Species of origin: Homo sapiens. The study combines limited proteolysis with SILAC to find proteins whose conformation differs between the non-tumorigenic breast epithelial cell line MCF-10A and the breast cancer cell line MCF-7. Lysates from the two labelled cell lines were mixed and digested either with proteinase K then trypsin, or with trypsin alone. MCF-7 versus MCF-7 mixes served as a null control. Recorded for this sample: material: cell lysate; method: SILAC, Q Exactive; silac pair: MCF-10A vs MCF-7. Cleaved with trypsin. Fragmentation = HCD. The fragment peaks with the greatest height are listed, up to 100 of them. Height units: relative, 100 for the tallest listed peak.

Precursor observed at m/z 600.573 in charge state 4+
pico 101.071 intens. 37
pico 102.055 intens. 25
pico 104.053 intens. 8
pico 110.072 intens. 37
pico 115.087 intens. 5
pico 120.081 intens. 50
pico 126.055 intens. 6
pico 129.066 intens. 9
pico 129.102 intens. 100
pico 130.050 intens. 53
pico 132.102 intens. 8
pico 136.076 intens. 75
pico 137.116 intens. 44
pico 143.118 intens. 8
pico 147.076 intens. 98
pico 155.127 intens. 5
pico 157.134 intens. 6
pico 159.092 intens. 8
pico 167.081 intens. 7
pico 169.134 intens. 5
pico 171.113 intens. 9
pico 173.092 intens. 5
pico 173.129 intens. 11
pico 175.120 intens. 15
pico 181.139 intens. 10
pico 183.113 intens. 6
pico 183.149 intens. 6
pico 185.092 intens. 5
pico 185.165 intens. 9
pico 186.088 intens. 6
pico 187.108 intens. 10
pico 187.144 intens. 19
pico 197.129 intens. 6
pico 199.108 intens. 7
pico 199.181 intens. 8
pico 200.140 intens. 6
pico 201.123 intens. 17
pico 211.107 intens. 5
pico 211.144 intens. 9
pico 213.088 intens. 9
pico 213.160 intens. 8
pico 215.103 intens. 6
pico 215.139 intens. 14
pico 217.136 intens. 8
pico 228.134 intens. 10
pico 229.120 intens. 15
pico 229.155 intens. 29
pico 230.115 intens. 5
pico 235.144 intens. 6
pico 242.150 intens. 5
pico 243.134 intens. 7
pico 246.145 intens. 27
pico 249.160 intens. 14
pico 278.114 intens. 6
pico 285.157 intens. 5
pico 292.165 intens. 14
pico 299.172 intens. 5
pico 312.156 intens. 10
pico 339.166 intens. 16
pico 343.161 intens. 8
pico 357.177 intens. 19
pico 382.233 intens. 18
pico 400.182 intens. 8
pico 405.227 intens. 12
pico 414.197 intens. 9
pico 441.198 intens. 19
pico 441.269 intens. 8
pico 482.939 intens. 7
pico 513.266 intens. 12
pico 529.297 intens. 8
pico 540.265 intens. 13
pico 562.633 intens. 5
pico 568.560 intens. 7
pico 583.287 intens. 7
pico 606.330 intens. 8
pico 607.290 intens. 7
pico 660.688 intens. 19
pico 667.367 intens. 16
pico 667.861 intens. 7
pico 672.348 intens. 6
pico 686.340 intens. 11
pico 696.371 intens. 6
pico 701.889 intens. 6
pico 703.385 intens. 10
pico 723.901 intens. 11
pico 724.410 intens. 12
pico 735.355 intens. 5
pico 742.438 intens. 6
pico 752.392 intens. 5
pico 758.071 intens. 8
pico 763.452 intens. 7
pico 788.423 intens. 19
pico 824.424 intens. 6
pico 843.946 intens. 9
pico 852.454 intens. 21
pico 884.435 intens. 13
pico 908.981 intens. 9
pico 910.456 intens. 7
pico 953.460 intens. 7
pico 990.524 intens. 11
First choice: GAYKYIQELWRKKQSDVMR
Conf.: 0.99
Mods: none
Monoisotopic mass: 2398.2580 Da
Matched intensity: 27%
Backbone bonds with an ion: 12 of 18
Protein: Large ribosomal subunit protein eL15 (RPL15, P61313)
Species: Homo sapiens
Fragment matches:
  101.071 a2
  102.055 immonium E
  104.053 immonium M
  129.066 b2
  136.076 immonium Y
  159.092 immonium W
  175.120 y1
  405.227 y3
  482.939 y11³⁺
  568.560 y17⁴⁺
  583.287 b5
  606.330 y14³⁺
  607.290 y5
  660.688 y15³⁺
  667.367 y10²⁺
  696.371 b6
  703.385 y16³⁺
  723.901 y11²⁺
  735.355 y6
  788.423 y12²⁺
  824.424 b7
  843.946 y13-NH3²⁺
  852.454 y13²⁺
  908.981 y14²⁺
  953.460 b8
  990.524 y15²⁺